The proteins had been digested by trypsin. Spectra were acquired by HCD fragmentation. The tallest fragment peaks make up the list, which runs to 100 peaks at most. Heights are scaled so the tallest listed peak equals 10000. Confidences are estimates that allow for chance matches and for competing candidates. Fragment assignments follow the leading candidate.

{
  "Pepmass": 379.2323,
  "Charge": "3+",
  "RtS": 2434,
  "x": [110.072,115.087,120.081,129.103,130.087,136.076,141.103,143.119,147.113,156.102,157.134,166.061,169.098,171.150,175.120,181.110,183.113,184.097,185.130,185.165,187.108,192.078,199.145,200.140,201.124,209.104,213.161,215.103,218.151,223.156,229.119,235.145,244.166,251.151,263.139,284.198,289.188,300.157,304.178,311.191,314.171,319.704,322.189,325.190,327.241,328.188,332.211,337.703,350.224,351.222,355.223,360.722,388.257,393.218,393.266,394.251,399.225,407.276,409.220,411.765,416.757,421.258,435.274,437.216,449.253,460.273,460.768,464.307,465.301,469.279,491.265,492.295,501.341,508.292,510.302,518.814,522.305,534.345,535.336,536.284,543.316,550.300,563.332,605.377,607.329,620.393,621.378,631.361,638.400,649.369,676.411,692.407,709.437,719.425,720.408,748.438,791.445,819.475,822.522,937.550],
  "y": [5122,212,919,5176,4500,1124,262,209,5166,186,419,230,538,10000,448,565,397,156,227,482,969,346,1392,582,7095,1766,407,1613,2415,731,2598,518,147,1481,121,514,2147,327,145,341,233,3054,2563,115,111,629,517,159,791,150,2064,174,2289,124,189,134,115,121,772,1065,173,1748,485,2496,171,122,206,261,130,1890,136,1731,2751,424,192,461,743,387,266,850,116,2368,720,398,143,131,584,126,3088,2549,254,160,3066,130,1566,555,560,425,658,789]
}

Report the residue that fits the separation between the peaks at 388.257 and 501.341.
gap=113.084; residue=leucine or isoleucine (L/I); residue mass=113.084

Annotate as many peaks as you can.
147.113 is y1 +K, 218.151 is y2 +A, 289.188 is y3 +A, 388.257 is y4 +V, 501.341 is y5 +L, 638.400 is y6 +H, 319.704 is y6++, 709.437 is y7 +A, 355.223 is y7++, 822.522 is y8 +L, 411.765 is y8++, 937.550 is y9 +D, 469.279 is y9++, 518.814 is y10++ +V, 199.145 is b2 +VV, 314.171 is b3 +D, 748.438 is b7, 129.103 is y1-H2O, 130.087 is y1-NH3, 200.140 is y2-H2O, 201.124 is y2-NH3, 621.378 is y6-NH3, 311.191 is y6-NH3++, 692.407 is y7-NH3, 460.273 is y9-H2O++, 460.768 is y9-NH3++, 510.302 is y10-NH3++, 171.150 is a2, 157.134 is internal LA-CO, 181.110 is internal AH-CO, 185.130 is internal LA, 185.165 is internal LV-CO, 187.108 is internal VD-CO, 209.104 is internal AH, 213.161 is internal LV, 215.103 is internal VD, 223.156 is internal HL-CO, 229.119 is internal DL, 251.151 is internal HL, 284.198 is internal LVA, 300.157 is internal DLA, 322.189 is internal LAH, 328.188 is internal VDL, 399.225 is internal VDLA, 421.258 is internal AHLV, 435.274 is internal LAHL, 437.216 is internal DLAH, 110.072 is immonium H

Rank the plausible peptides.
1) VVDLAHLVAAK (99%)